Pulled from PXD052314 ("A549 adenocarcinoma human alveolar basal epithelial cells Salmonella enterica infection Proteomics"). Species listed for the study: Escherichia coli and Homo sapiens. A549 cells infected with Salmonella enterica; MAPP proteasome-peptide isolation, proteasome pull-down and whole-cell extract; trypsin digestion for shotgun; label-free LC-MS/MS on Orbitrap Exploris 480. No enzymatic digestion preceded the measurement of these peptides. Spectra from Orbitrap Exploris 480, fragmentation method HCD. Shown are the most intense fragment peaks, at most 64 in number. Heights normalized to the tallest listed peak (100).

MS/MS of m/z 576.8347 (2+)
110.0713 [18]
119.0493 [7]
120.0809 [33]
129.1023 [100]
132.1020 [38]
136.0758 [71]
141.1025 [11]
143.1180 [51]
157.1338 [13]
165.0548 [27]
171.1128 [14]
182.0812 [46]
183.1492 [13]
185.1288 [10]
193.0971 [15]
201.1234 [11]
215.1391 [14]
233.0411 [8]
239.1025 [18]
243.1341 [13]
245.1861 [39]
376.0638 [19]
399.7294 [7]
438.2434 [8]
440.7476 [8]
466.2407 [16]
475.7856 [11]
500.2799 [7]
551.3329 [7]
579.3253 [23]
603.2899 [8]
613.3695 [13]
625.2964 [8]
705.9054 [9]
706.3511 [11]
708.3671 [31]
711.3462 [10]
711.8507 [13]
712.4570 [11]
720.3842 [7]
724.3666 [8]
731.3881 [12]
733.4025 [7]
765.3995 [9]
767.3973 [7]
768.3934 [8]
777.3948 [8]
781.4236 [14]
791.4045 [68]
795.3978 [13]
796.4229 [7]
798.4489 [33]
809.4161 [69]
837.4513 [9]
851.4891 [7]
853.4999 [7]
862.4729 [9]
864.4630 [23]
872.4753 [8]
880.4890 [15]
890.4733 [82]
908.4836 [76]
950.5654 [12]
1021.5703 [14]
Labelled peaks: {"132.10": "y1 +L", "245.19": "y2 +I", "185.13": "b2 +AL", "466.24": "b5 +SGH", "579.33": "b6 +L", "708.37": "b7 +E", "809.42": "b8 +T", "908.48": "b9 +V", "1021.57": "b10 +I", "791.40": "b8-H2O", "890.47": "b9-H2O", "157.13": "a2", "438.24": "a5", "551.33": "a6", "781.42": "a8", "880.49": "a9", "110.07": "Imm-H"}
Proposed peptide: ALSGHLETVIL, near certain
Modifications: none
Calculated mass: 1151.6550 Da
Precursor error: -0.2 ppm
Share of listed intensity explained: 41%
Bonds covered: 7 of 10
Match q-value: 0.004
Order taken from the database: A1-L2, S3-H5